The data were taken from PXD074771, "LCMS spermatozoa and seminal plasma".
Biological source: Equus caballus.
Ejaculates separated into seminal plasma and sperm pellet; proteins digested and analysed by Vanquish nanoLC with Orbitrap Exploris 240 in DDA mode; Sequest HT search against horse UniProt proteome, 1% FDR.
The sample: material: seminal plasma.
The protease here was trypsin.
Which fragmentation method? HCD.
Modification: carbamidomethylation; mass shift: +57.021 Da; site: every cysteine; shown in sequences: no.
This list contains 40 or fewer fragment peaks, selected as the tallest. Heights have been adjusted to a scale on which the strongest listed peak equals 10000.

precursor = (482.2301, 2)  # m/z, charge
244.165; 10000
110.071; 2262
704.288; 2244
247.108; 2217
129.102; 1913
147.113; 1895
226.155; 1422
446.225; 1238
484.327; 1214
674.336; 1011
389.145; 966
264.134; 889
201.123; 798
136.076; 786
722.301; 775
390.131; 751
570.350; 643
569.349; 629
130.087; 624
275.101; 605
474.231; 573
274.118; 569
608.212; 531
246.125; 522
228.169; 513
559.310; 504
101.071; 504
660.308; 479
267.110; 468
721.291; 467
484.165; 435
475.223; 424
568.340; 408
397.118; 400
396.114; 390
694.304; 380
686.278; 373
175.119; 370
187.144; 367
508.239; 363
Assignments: imm(H) at 110.071, y1-H2O at 129.102, y1-NH3 at 130.087, y1 at 147.113, y2-H2O at 226.155, y2 at 244.165, b3 at 396.114, y5 at 568.340
Putative peptide: [Formyl]-DDHPNLPK - 35%